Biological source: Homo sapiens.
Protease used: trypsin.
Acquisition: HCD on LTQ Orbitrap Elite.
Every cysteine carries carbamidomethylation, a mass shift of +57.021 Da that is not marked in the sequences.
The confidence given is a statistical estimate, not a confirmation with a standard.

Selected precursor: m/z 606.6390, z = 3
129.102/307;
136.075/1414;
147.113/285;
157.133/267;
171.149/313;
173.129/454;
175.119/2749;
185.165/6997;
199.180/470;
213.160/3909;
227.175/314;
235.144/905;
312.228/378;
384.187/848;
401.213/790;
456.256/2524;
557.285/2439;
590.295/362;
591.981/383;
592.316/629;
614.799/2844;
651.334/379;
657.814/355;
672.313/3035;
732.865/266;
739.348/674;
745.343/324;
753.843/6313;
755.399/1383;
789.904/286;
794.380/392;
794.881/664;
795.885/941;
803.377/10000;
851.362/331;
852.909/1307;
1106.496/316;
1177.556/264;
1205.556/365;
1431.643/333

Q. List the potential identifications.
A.
  LVVYDDSDRPSGIPER, probability 0.99

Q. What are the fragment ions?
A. Y immonium (136.08), y1 (175.12), a2 (185.17), b2 (213.16), b3 (312.23), y3-NH3 (384.19), y3 (401.21), y8^2 (456.26), y10^2 (557.29), y11^2 (614.80), y12^2 (672.31), y13^2 (753.84), y7 (755.40), y14-H2O^2 (794.38), y14-H2O^2 iso1 (794.88), y14^2 (803.38), y15^2 (852.91)

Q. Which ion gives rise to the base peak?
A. The signal at m/z 803.377 corresponds to y14^2, namely the last 14 residues (VYDDSDRPSGIPER), charge 2+.